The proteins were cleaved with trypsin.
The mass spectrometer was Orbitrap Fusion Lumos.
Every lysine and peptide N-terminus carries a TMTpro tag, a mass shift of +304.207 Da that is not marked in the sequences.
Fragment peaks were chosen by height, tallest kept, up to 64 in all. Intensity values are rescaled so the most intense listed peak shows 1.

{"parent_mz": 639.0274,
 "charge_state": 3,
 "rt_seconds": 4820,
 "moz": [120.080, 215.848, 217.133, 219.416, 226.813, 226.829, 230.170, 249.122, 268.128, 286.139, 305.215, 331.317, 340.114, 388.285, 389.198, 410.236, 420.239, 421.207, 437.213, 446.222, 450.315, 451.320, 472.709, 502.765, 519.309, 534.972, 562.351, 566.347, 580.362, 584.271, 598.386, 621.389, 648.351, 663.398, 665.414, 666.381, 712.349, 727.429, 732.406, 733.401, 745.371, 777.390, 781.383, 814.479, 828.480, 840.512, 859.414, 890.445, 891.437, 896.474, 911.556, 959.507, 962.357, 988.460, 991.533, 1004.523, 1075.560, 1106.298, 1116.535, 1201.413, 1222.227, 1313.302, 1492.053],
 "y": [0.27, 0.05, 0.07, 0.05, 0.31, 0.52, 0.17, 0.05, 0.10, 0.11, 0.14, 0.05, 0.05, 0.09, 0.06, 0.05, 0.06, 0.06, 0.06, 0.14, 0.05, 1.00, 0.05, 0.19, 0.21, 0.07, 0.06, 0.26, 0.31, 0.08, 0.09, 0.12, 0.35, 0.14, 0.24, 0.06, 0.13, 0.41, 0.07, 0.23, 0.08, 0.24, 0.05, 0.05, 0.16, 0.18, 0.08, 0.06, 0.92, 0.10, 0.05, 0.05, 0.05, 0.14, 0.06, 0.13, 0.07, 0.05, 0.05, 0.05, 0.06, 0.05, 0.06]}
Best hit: S(fo)VEENLALFEK (prob. 90%)
Mods: formylation on S1 | Molecular formula: C74[13C]14H141N15[15N]4O27 | Calculated monoisotopic mass: 1914.0595 Da | Precursor mass error: +0.4 ppm | Share of listed intensity explained: 47% | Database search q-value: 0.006 | Order taken from the database: none
What each peak is: 120.08 (immonium F); 305.22 (intact tag); 420.24 (b1); 451.32 (y1); 519.31 (b2); 562.35 (y2-H2O); 580.36 (y2); 648.35 (b3); 727.43 (y3); 777.39 (b4); 840.51 (y4); 891.44 (b5); 911.56 (y5); 1004.52 (b6); 1075.56 (b7)